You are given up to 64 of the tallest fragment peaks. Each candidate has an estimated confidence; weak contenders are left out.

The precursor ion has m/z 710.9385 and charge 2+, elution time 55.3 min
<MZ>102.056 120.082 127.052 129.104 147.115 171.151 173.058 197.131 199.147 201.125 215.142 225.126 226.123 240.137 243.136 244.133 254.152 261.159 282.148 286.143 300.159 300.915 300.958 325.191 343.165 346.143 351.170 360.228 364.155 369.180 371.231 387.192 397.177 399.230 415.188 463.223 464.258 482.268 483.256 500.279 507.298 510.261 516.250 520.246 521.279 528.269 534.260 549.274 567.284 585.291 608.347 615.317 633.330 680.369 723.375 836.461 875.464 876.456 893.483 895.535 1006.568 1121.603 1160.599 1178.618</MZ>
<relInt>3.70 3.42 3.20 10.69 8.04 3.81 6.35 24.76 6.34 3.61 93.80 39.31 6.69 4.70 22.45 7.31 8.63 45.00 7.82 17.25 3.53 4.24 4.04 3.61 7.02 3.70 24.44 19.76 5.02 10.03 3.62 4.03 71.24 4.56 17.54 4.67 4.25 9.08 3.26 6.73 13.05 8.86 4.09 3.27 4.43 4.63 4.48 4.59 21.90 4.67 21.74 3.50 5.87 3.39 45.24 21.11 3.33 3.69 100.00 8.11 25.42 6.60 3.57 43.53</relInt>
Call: VVVLDPVAVGIPSR
ID confidence: 55%
Assignments:
  171.151 a2
  199.147 b2
  895.535 y9

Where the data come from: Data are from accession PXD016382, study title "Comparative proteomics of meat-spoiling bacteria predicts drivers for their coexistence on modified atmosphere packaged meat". Experimental condition: material: bacterial cells; medium: meat simulation medium; time: exponential growth phase. Digestion: trypsin. Spectra from Q Exactive HF-X, fragmentation method HCD.